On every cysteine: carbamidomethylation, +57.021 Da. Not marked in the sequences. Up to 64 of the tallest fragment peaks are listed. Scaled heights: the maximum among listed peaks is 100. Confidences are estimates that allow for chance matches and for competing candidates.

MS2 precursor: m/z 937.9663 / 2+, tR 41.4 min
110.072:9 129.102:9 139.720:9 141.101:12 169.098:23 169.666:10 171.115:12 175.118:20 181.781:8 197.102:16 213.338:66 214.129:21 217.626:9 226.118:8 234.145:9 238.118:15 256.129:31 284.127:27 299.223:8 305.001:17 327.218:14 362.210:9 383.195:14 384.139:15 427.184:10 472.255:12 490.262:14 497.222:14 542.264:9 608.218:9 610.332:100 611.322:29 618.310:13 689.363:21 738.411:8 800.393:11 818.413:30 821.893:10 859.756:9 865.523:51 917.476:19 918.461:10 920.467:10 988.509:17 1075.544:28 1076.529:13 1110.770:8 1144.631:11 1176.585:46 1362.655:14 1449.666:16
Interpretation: IGSPASWTSAVEAQQQSK
Posterior probability: 99%
Chemical formula: C80H127N23O29; Monoisotopic mass: 1873.9170 Da; Protein: Threonine synthase (thrC, P9WG59); Residues whose order the peaks leave open: I1-G2, S3-S6, S17-K18
Fragment annotation:
110.072 9 ?
129.102 9 y1-H2O
139.720 9 ?
141.101 12 ?
169.098 23 ?
169.666 10 ?
171.115 12 b2
175.118 20 ?
181.781 8 ?
197.102 16 ?
213.338 66 ?
214.129 21 ?
217.626 9 ?
226.118 8 ?
234.145 9 y2
238.118 15 internal SPA-H2O
256.129 31 internal SPA
284.127 27 ?
299.223 8 ?
305.001 17 ?
327.218 14 ?
362.210 9 y3
383.195 14 ?
384.139 15 ?
427.184 10 ?
472.255 12 y4-H2O
490.262 14 y4
497.222 14 ?
542.264 9 ?
608.218 9 ?
610.332 100 ?
611.322 29 ?
618.310 13 y5
689.363 21 y6
738.411 8 ?
800.393 11 b8
818.413 30 y7
821.893 10 ?
859.756 9 ?
865.523 51 ?
917.476 19 y8
918.461 10 ?
920.467 10 ?
988.509 17 y9
1075.544 28 y10
1076.529 13 ?
1110.770 8 ?
1144.631 11 ?
1176.585 46 y11
1362.655 14 y12
1449.666 16 ?

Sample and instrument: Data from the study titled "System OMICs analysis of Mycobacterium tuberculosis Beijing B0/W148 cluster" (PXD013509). Taxonomy: Mycobacterium tuberculosis. Protease for the digest: trypsin. Instrument used: Q Exactive.